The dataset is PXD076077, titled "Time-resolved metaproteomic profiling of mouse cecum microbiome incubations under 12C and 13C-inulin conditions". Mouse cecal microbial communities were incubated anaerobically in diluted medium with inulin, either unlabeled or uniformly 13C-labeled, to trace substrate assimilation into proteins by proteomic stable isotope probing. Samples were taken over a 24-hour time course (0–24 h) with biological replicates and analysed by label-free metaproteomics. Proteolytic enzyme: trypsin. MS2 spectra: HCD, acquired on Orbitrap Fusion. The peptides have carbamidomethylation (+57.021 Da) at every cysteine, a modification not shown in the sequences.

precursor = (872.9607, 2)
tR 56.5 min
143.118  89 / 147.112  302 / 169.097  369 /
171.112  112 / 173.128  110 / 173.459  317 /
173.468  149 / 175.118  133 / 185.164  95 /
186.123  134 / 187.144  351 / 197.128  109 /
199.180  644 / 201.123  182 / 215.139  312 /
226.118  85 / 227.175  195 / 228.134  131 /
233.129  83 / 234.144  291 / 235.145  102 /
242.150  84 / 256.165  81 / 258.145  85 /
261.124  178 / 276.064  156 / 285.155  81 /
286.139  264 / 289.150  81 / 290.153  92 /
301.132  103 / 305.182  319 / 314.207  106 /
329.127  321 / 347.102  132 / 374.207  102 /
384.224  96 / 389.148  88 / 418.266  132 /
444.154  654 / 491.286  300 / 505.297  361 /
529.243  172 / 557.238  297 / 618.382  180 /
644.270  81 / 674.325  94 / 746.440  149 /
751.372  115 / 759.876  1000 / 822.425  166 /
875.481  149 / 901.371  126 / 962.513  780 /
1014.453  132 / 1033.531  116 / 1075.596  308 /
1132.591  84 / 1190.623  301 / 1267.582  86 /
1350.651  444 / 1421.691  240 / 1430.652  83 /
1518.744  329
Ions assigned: {"147.112": "y1", "169.097": "int PA", "173.128": "int IS-CO", "199.180": "a2", "201.123": "int IS", "227.175": "b2", "234.144": "y2", "242.150": "int QI", "276.064": "int CD", "305.182": "y3", "314.207": "int ISL", "329.127": "int PAC", "347.102": "int ACD", "389.148": "int CDI", "418.266": "y4", "444.154": "int PACD", "505.297": "y5", "557.238": "int PACDI", "618.382": "y6", "644.270": "int PACDIS", "746.440": "y7", "759.876": "y14^2", "875.481": "y8", "962.513": "y9", "1075.596": "y10", "1190.623": "y11", "1350.651": "y12", "1421.691": "y13", "1518.744": "y14"}
Top candidate: LIPACDISEQISLASK (moderate); or LIPACDLSEQISLASK (very weak)